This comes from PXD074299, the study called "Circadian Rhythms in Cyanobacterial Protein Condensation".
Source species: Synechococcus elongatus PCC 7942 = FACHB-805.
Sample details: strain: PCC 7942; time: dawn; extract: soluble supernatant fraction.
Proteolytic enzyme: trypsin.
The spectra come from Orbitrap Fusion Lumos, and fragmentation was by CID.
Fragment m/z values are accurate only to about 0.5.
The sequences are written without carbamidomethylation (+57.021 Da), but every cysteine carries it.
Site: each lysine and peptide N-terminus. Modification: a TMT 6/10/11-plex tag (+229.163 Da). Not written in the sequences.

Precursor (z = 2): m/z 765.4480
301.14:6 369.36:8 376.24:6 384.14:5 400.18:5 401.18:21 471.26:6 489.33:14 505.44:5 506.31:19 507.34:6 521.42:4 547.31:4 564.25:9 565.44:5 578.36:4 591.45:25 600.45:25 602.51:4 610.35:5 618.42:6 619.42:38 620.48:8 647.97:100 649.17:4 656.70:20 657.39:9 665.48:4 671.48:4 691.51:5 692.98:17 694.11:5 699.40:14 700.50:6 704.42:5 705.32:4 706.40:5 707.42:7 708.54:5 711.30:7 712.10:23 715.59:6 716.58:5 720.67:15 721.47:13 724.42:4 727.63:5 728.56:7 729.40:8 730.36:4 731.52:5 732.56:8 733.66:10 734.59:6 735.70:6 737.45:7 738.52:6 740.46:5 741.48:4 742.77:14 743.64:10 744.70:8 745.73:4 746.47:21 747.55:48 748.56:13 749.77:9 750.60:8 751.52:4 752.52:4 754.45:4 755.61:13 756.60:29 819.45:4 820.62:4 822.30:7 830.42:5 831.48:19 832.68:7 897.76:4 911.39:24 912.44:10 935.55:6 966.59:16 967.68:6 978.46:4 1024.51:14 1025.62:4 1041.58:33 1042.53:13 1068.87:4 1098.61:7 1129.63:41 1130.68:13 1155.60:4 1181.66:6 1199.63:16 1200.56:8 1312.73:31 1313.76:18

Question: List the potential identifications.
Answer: YLLPDPIGTLQA (90%)

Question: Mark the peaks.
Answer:
471.26  y5-H2O
489.33  y5
506.31  b2
507.34  b2 isotope
591.45  a3
619.42  b3
620.48  b3 isotope
699.40  y7
700.50  y7 isotope
756.60  precursor-H2O++
831.48  b5
832.68  b5 isotope
911.39  y9
912.44  y9 isotope
1024.51  y10
1025.62  y10 isotope
1041.58  b7
1042.53  b7 isotope
1098.61  b8
1181.66  b9-H2O
1199.63  b9
1200.56  b9 isotope
1312.73  b10
1313.76  b10 isotope

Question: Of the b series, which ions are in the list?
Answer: b2, b3, b5, b7, b8, b9 and b10.